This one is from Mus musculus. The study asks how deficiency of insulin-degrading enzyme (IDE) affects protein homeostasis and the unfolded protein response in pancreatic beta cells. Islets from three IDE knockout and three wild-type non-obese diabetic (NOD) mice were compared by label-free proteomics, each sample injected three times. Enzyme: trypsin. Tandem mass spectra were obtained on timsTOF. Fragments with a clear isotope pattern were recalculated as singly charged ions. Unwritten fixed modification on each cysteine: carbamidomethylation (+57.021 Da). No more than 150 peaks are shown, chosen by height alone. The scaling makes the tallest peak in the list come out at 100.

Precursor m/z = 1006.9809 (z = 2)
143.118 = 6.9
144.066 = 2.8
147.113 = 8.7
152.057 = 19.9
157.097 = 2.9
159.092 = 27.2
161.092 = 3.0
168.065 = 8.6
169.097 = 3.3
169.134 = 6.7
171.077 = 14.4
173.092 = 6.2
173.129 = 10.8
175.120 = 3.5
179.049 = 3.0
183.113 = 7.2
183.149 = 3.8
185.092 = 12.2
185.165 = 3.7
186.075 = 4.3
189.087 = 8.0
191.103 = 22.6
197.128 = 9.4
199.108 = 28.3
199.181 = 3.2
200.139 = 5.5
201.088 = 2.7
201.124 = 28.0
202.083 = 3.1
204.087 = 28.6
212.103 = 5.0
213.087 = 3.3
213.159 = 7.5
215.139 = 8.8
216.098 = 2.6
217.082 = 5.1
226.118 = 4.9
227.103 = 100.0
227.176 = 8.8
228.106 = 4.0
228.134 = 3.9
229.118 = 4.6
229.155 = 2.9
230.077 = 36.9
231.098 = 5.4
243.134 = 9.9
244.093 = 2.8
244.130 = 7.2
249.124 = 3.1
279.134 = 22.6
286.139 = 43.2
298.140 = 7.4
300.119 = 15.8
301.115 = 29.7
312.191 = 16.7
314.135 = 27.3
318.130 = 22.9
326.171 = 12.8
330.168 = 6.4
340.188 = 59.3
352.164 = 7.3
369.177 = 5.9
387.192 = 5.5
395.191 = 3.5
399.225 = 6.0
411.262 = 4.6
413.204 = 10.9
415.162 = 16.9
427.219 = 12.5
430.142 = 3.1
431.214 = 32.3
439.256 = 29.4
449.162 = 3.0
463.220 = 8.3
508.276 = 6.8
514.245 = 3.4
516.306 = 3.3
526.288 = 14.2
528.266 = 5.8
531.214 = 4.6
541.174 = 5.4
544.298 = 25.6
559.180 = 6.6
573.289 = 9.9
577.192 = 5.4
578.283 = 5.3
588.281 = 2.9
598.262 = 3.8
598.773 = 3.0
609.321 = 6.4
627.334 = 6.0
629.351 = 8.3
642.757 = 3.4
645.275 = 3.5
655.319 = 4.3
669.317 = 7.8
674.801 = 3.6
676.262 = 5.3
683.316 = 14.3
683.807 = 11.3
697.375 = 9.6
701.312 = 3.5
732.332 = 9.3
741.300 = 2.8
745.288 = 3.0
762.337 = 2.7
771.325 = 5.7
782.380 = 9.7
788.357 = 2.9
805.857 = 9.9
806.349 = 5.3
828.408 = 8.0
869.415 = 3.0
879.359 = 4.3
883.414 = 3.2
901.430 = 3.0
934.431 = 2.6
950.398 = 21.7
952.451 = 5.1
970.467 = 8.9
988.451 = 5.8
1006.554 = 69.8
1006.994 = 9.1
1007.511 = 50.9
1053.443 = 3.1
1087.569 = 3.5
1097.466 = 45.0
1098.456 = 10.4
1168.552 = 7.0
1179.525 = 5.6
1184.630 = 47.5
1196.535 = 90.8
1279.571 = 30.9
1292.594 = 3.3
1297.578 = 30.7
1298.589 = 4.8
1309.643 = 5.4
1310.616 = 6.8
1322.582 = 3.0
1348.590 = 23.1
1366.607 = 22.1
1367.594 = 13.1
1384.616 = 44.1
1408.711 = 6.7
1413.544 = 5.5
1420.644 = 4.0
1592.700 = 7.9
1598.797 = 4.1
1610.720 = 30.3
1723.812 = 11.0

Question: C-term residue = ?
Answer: It is alanine (A).

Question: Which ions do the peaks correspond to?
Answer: 191.103 y2, 629.351 y6, 1598.797 y15, 230.077 b2, 301.115 b3, 415.162 b4, 879.359 b8, 950.398 b9, 1097.466 b10, 1196.535 b11, 598.773 b11++, 1297.578 b12, 1384.616 b13, 1610.720 b15, 805.857 b15++, 173.092 y2-H2O, 627.334 y12-H2O++, 1279.571 b12-H2O, 1366.607 b13-H2O, 1367.594 b13-NH3, 683.807 b13-H2O++, 732.332 b14-H2O++, 1592.700 b15-H2O, 202.083 a2, 286.139 int(TSP), 314.135 int(SPE), 340.188 int(PEI), 427.219 int(SPEI), 439.256 int(PEIV), 683.316 int(PETHAF), 1298.589 b12 iso1

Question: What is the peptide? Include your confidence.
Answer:
1. NDANPETHAFVTSPEIVTA - 99%

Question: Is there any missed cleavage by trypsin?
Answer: None.

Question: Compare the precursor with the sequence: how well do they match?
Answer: Error -0.7 ppm vs. calculated m/z 1006.9816.